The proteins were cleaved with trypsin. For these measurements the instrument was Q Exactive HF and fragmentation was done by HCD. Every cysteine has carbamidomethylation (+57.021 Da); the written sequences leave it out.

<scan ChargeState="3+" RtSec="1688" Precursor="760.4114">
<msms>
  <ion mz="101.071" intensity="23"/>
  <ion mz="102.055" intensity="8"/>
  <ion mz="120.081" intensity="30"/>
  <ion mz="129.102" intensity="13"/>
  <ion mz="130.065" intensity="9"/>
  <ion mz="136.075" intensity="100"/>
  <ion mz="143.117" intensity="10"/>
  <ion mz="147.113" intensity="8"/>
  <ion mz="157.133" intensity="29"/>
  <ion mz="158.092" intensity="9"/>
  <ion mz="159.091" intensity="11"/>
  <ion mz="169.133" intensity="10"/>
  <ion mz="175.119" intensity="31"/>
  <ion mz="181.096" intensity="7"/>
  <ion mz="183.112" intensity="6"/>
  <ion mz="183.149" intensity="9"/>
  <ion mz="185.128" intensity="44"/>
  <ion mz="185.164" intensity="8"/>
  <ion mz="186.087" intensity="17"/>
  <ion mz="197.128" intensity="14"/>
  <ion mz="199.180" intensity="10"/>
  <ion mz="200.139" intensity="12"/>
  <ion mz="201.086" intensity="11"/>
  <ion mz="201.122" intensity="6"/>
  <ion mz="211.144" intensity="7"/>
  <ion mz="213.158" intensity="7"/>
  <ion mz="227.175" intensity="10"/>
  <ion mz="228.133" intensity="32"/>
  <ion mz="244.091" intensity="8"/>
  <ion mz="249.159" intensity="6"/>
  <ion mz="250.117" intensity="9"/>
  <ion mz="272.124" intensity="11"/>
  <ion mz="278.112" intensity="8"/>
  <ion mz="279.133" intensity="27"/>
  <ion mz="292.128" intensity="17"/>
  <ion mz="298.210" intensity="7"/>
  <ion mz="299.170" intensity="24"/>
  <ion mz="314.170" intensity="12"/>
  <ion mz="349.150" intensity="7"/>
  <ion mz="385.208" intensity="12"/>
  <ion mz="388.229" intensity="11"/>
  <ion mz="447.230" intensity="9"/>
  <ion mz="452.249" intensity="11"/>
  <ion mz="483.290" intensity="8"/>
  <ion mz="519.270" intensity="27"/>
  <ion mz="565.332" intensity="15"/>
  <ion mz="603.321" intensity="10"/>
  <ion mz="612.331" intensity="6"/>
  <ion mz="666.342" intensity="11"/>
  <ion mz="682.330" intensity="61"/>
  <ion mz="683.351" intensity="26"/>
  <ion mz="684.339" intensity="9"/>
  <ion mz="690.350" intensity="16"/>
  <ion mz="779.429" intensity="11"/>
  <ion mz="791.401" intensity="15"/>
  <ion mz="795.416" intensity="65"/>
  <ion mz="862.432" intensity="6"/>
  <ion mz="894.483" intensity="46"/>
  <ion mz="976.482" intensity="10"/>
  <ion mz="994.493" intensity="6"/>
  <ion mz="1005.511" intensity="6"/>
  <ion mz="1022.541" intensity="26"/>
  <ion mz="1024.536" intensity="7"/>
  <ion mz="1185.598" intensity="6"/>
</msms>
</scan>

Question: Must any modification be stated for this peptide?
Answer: No, there is none to report.

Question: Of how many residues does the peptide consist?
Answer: The peptide has 20 residues.

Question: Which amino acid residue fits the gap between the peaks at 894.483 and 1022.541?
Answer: Between the peaks lies a gap of 128.058, matching glutamine (Q), for which the residue mass is 128.059.

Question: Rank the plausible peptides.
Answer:
  LAEALNALLANYQVLYMNVR - confident

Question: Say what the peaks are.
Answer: imm(Q) at 101.071, imm(E) at 102.055, imm(Y) at 136.075, a2+ at 157.133, y1-NH3+ at 158.092, y1+ at 175.119, b2+ at 185.128, internal-VL-CO at 185.164, internal-NA at 186.087, internal-LL-CO at 199.180, internal-LN-CO at 200.139, internal-AE at 201.086, internal-VL at 213.158, internal-LL at 227.175, internal-LN at 228.133, internal-NY-CO at 250.117, internal-AEA at 272.124, internal-NY at 278.112, internal-YQ at 292.128, internal-ALL at 298.210, internal-ALN at 299.170, b3+ at 314.170, internal-ANY at 349.150, b4+ at 385.208, y3+ at 388.229, y4+ at 519.270, b6+ at 612.331, b7-NH3+ at 666.342, y5+ at 682.330, b8-NH3+ at 779.429, y6+ at 795.416, y7+ at 894.483, y8-NH3+ at 1005.511, y8+ at 1022.541, y9+ at 1185.598

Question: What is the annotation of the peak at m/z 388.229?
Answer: m/z: 388.229 | Ion: y3+ | Description: the last 3 residues (NVR), charge 1+

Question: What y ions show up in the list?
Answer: y1, y3, y4, y5, y6, y7, y8 and y9.